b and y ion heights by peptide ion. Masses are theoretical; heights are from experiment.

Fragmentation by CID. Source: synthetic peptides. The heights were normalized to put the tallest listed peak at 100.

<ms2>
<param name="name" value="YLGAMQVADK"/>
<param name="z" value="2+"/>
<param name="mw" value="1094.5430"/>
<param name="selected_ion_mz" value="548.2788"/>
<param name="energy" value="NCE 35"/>
<mz_values>262.140 277.155 333.177 334.176 405.213 410.205 432.245 466.747 536.254 560.304 664.312 691.344 762.381 763.381 819.403 834.418 932.487 949.445</mz_values>
<intensity_values>5 36 6 9 8 1 6 6 4 9 3 29 8 7 100 6 5 4</intensity_values>
<assignment>"y2" "b2" "y3" "b3" "b4" "y8^2" "y4" "y9^2" "b5" "y5" "b6" "y6" "y7" "b7" "y8" "b8" "y9" "b9"</assignment>
</ms2>

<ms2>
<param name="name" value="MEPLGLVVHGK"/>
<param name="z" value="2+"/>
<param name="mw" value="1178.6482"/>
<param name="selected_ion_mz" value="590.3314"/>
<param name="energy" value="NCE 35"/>
<mz_values>261.090 341.193 440.262 460.290 471.227 517.279 524.811 528.249 539.330 641.333 652.414 709.436 740.401 822.520 839.470 919.572 976.528</mz_values>
<intensity_values>7 2 3 100 2 2 2 2 4 3 2 12 2 3 1 27 2</intensity_values>
<assignment>"b2" "y3" "y4" "y9^2" "b4" "b10^2" "y10^2" "b5" "y5" "b6" "y6" "y7" "b7" "y8" "b8" "y9" "b9"</assignment>
</ms2>

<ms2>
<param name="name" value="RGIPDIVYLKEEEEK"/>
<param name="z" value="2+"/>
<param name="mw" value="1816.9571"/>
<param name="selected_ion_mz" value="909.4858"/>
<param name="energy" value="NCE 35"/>
<mz_values>276.155 327.214 376.227 405.198 424.267 452.735 457.758 534.241 539.294 642.869 652.378 663.283 707.390 746.383 751.446 771.912 791.378 831.435 836.433 914.509 1027.594 1067.526 1155.688 1166.594 1279.678 1284.731 1394.705 1413.774 1491.758 1542.816 1604.842 1661.863 1671.859</mz_values>
<intensity_values>5 9 1 6 3 2 1 20 98 9 27 33 19 5 80 23 30 2 41 31 100 27 61 10 57 30 1 25 10 21 2 3 3</intensity_values>
<assignment>"y2" "b3" "b7^2" "y3" "b4" "y7^2" "b8^2" "y4" "b5" "b11^2" "b6" "y5" "b12^2" "y12^2" "b7" "b13^2" "y6" "y14^2" "b14^2" "b8" "b9" "y8" "b10" "y9" "y10" "b11" "y11" "b12" "y12" "b13" "y13" "y14" "b14"</assignment>
</ms2>

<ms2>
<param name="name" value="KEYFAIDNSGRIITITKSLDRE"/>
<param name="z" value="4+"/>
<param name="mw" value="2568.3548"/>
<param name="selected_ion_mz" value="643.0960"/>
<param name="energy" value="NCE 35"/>
<mz_values>258.145 283.487 304.162 310.156 374.203 419.188 421.208 424.727 481.269 482.288 501.295 503.268 530.305 531.793 532.273 534.753 536.951 563.264 568.277 588.335 606.662 608.328 619.305 651.026 668.036 680.037 697.857 717.059 717.732 722.928 747.400 751.438 752.398 754.399 756.074 771.413 794.954 804.923 808.108 814.427 848.447 851.976 861.465 867.425 909.489 911.989 961.531 966.031 976.036 1001.550 1062.579 1075.084 1076.094</mz_values>
<intensity_values>2 3 9 1 5 6 2 4 3 1 1 1 2 4 12 2 3 3 21 3 15 6 58 1 24 3 5 20 13 4 16 5 3 9 16 100 2 9 32 88 14 7 16 11 14 20 2 9 3 13 4 6 2</intensity_values>
<assignment>"b2" "y7^3" "y2" "y5^2" "y6^2" "y3" "b3" "y7^2" "y8^2" "y12^3" "y13^3" "b13^3" "y14^3" "y9^2" "y4" "b9^2" "b14^3" "b10^2" "b4" "y10^2" "y16^3" "b16^3" "y5" "b17^3" "y18^3" "b18^3" "b12^2" "y19^3" "b19^3" "y12^2" "y6" "y13^2" "b6" "b13^2" "b20^3" "y20^3" "y14^2" "b14^2" "b21^3" "y21^3" "y7" "y15^2" "b15^2" "b7" "y16^2" "b16^2" "y8" "y17^2" "b17^2" "y18^2" "y9" "y19^2" "b19^2"</assignment>
</ms2>

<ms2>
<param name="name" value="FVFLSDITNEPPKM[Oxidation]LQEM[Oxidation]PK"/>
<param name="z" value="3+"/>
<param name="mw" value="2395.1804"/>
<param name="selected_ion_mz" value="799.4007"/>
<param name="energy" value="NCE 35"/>
<mz_values>247.144 394.213 507.297 594.329 615.815 680.336 709.356 737.357 787.881 822.440 844.423 901.937 923.487 938.979 945.453 1001.995 1003.501 1075.529 1077.018 1125.545 1166.573</mz_values>
<intensity_values>4 7 3 2 17 2 2 4 10 2 6 14 2 1 49 25 9 100 54 1 3</intensity_values>
<assignment>"b2" "b3" "b4" "b5" "y10^2" "y11^2" "b6" "y12^2" "y13^2" "b7" "y14^2" "y15^2" "b8" "b16^2" "y16^2" "y17^2" "b17^2" "y18^2" "b18^2" "b19^2" "b10"</assignment>
</ms2>

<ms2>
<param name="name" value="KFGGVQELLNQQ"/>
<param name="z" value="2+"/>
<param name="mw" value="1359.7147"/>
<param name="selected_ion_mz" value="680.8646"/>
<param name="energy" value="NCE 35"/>
<mz_values>275.135 276.171 333.192 373.695 389.178 390.214 430.237 486.779 489.282 502.262 607.830 615.346 617.341 744.389 746.383 859.467 872.447 971.516 972.551 1028.537 1085.559 1086.594 1214.653 1232.627</mz_values>
<intensity_values>10 4 3 1 29 7 1 2 19 20 51 33 23 13 24 55 15 3 100 3 8 44 56 2</intensity_values>
<assignment>"y2" "b2" "b3" "b7^2" "y3" "b4" "b8^2" "b9^2" "b5" "y4" "b11^2" "y5" "b6" "y6" "b7" "b8" "y7" "y8" "b9" "y9" "y10" "b10" "b11" "y11"</assignment>
</ms2>

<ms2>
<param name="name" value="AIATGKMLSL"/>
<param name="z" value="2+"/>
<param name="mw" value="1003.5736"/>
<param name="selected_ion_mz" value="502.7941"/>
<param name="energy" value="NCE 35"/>
<mz_values>185.128 219.134 256.166 332.218 357.213 410.733 414.235 437.247 463.258 467.276 542.330 591.353 648.375 673.370 749.423 786.454 820.460 873.486</mz_values>
<intensity_values>23 17 10 2 16 15 4 9 3 7 2 5 31 4 37 41 100 21</intensity_values>
<assignment>"b2" "y2" "b3" "y3" "b4" "y8^2" "b5" "b9^2" "y4" "y9^2" "b6" "y5" "y6" "b7" "y7" "b8" "y8" "b9"</assignment>
</ms2>

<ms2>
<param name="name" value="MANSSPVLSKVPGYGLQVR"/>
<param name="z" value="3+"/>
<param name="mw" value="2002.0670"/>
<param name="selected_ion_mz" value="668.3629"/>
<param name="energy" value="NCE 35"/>
<mz_values>203.085 317.128 402.246 404.160 445.248 491.192 494.782 508.266 515.330 557.800 558.830 572.352 588.245 602.346 606.326 634.837 658.888 687.313 708.422 716.369 735.415 744.879 756.948 792.436 800.397 801.421 843.981 865.451 887.429 889.489 901.002 936.521 988.557 1015.524 1114.593 1116.652</mz_values>
<intensity_values>2 4 2 4 90 11 4 5 3 43 12 9 2 9 3 1 8 2 4 6 5 4 100 7 26 7 18 1 4 85 50 18 2 7 27 7</intensity_values>
<assignment>"b2" "b3" "y3" "b4" "y8^2" "b5" "y9^2" "b10^2" "y4" "b11^2" "y10^2" "y5" "b6" "y11^2" "b12^2" "b13^2" "y12^2" "b7" "y13^2" "b14^2" "y6" "b15^2" "y14^2" "y7" "b8" "b16^2" "y16^2" "b17^2" "b9" "y8" "y17^2" "y18^2" "y9" "b10" "b11" "y10"</assignment>
</ms2>